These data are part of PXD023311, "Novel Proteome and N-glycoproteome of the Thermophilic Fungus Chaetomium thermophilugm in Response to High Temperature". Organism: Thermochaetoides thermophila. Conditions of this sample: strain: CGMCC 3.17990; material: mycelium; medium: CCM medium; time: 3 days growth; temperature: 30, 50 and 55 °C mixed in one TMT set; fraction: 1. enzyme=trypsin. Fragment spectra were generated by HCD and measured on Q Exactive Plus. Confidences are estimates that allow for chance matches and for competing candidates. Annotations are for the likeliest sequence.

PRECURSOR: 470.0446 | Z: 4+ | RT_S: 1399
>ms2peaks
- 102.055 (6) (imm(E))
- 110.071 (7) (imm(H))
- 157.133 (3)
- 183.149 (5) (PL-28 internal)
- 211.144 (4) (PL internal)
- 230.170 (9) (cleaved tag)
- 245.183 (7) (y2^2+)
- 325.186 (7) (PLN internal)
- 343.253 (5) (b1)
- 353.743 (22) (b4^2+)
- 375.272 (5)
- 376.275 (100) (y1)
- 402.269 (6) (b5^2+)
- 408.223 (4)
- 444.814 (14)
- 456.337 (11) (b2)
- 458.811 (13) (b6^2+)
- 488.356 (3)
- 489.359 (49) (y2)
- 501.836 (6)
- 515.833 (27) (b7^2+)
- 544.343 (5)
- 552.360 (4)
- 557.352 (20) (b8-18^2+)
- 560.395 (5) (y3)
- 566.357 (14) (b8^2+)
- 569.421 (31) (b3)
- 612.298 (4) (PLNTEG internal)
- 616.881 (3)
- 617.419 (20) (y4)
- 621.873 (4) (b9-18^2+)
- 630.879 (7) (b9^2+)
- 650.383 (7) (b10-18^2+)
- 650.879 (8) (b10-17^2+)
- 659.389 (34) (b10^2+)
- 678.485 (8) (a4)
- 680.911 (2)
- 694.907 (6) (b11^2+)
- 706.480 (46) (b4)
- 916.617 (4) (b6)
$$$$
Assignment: [TMT6plex]-IIIHPLNTEGALK[TMT6plex]
ID confidence: confident, 99%
Close rivals: none in contention
PTMs: a TMT 6/10/11-plex tag on the N-terminus and a TMT 6/10/11-plex tag on K13
Formula: C81[13C]8H151N19[15N]2O22
Bonds covered: 12 of 12
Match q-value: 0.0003
Source protein: 60S ribosomal protein L25-like protein (CTHT_0023650, G0S507)
Residues: 75-87
Taxon: Chaetomium thermophilum
Precursor neutral mass: 1876.149 Da
Order taken from the database: none